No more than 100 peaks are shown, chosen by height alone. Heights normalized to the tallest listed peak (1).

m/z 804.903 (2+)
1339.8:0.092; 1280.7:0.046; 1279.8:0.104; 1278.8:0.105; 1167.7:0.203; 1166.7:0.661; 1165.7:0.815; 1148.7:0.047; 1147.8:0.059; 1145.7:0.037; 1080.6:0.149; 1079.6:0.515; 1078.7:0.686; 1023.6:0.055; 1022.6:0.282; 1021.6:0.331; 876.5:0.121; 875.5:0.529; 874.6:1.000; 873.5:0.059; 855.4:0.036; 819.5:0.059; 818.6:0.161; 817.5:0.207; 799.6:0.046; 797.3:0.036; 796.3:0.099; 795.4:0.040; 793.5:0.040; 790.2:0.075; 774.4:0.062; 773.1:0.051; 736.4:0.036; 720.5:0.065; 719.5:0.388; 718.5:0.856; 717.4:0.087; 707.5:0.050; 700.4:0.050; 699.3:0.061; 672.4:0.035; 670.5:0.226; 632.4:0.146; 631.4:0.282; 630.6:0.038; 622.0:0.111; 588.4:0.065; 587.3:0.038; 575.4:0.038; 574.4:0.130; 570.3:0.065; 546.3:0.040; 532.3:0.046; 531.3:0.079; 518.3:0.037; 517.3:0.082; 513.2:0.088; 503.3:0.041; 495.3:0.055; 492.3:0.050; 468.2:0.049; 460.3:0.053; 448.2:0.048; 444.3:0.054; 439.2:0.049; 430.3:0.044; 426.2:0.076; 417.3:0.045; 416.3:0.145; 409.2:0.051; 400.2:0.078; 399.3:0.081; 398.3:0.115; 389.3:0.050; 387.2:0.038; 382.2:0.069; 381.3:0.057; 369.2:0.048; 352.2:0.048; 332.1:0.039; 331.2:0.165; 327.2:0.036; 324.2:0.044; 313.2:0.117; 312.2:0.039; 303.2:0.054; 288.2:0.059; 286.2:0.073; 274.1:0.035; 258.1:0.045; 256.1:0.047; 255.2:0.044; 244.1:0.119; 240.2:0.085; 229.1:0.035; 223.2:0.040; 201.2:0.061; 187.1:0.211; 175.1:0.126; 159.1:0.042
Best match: GEGSLSGFGVSGGGATLR (99%)
PTMs: none; Elemental formula: C67H109N21O25; Matched intensity: 69%; Bonds covered: 16 of 17; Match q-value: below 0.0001; Protein: Kinesin motor domain-containing protein (TGME49_267370, S8EYX5); Species: Toxoplasma gondii; Residues the ladder does not order: G1-E2
Interpreted peaks: 159.1 a(2); 175.1 y(1); 187.1 b(2); 244.1 b(3); 288.2 y(2); 303.2 a(4); 313.2 b(4)-H2O; 331.2 b(4); 389.3 y(3); 409.2 y(9)^2; 416.3 a(5); 426.2 b(5)-H2O; 444.3 b(5); 460.3 y(4); 503.3 a(6); 513.2 b(6)-H2O; 517.3 y(5); 518.3 y(5)+i; 531.3 b(6); 570.3 b(7)-H2O; 574.4 y(6); 575.4 y(6)+i; 588.4 b(7); 631.4 y(7); 632.4 y(7)+i; 707.5 a(8); 717.4 b(8)-H2O; 718.5 y(8); 719.5 y(8)+i; 774.4 b(9)-H2O; 817.5 y(9); 873.5 b(10)-H2O; 874.6 y(10); 875.5 y(10)+i; 1021.6 y(11); 1078.7 y(12); 1079.6 y(12)+i; 1165.7 y(13); 1166.7 y(13)+i; 1278.8 y(14); 1279.8 y(14)+i

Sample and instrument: Sample source (organism): Toxoplasma gondii. Enzyme used for proteolysis: trypsin. Note that the instrument was Orbitrap Eclipse. Fragments were measured at unit resolution, so match them within 0.5 m/z.